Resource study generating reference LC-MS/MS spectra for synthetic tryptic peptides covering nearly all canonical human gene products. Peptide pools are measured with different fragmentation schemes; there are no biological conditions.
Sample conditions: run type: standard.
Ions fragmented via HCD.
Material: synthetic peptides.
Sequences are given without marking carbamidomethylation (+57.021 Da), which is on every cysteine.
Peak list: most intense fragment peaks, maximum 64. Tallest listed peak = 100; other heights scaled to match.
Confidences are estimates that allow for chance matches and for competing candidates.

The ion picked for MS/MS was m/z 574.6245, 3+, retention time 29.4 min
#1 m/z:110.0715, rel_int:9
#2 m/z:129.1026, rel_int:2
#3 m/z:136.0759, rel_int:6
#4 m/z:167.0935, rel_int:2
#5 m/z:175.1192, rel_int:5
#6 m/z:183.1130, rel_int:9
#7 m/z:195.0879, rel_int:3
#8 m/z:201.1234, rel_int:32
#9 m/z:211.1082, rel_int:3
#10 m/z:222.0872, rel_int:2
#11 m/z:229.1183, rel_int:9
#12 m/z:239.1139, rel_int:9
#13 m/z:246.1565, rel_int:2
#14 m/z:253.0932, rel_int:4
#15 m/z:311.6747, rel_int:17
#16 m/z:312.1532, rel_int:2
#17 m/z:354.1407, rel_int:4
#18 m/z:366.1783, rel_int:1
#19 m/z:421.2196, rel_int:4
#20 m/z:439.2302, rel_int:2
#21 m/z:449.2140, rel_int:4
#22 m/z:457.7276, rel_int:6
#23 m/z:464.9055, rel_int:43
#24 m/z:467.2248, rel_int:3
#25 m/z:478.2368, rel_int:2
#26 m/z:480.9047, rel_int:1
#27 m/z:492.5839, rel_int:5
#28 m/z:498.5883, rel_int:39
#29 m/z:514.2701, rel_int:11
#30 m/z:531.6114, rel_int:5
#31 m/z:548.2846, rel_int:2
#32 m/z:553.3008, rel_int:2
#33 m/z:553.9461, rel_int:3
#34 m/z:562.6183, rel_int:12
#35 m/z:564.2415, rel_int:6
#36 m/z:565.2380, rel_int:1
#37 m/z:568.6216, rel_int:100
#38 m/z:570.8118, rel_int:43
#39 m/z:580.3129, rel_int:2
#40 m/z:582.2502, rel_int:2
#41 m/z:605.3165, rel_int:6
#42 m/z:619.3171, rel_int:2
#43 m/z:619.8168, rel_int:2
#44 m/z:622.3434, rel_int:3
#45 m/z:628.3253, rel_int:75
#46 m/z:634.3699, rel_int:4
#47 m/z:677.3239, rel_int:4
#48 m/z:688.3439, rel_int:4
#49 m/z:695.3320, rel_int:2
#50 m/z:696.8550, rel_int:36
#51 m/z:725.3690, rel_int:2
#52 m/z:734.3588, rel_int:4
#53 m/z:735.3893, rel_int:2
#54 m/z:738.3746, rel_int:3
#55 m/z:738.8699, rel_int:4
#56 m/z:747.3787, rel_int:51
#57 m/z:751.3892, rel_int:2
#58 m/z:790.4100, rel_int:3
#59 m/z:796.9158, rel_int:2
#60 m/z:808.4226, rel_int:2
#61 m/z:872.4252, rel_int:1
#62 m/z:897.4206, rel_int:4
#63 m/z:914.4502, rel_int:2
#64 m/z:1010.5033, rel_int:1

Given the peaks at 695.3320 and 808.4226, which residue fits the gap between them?
The distance between the peaks is 113.0906, which fits the residue mass of leucine or isoleucine (L/I), 113.0841.

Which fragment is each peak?
175.12	y1
246.16	y2
622.34	y5
311.67	y5(2+)
751.39	y6
914.45	y7
457.73	y7(2+)
514.27	y8(2+)
570.81	y9(2+)
628.33	y10(2+)
696.86	y11(2+)
464.91	y11(3+)
747.38	y12(2+)
498.59	y12(3+)
796.92	y13(2+)
531.61	y13(3+)
229.12	b2
467.22	b4
582.25	b5
695.33	b6
808.42	b7
605.32	y5-NH3
734.36	y6-NH3
897.42	y7-NH3
1010.50	y8-NH3
619.32	y10-H2O(2+)
619.82	y10-NH3(2+)
688.34	y11-NH3(2+)
738.37	y12-H2O(2+)
211.11	b2-H2O
312.15	b3-H2O
449.21	b4-H2O
564.24	b5-H2O
677.32	b6-H2O
790.41	b7-H2O
201.12	a2
439.23	a4
568.62	precursor-H2O(3+)
239.11	internal TH
253.09	internal HD
354.14	internal THD
366.18	internal HDL
110.07	immonium H
136.08	immonium Y
738.87	y12-H2O(2+)+i

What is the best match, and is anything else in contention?
EVTHDLLYEGYRAR [0.99]